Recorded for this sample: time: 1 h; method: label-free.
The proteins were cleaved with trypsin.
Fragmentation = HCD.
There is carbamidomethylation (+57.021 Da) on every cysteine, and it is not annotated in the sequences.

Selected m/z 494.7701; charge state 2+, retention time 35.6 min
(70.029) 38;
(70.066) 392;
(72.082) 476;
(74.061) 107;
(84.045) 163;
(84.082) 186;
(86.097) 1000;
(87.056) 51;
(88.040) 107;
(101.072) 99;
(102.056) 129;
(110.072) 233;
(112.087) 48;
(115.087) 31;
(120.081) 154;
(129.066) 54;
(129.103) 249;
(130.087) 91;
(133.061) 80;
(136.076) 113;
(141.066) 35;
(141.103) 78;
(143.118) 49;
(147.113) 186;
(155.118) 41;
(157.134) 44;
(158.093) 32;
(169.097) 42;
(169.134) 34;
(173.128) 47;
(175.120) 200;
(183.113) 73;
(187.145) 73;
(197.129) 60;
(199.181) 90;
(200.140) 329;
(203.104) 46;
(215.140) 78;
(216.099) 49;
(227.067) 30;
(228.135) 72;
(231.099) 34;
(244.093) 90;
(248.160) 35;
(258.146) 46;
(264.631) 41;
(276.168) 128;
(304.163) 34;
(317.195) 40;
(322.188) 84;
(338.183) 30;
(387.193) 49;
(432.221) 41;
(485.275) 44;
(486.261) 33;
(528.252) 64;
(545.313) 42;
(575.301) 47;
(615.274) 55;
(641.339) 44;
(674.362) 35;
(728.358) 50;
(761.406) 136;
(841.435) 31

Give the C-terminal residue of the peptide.
K, that is, lysine.

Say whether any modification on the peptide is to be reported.
Modifications to report: none.

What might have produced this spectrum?
NISVAEVEK
Match confidence: very high

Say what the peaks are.
72.082 imm. V | 84.045 imm. E-H2O | 84.082 imm. K-NH3 | 86.097 imm. L/I | 87.056 a1 | 102.056 imm. E | 129.103 y1-H2O | 130.087 y1-NH3 | 147.113 y1 | 200.140 a2 | 228.135 b2 | 258.146 y2-H2O | 485.275 b5 | 486.261 parent-NH3²⁺ | 575.301 y5 | 674.362 y6 | 761.406 y7

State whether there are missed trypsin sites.
Missed cleavages: none.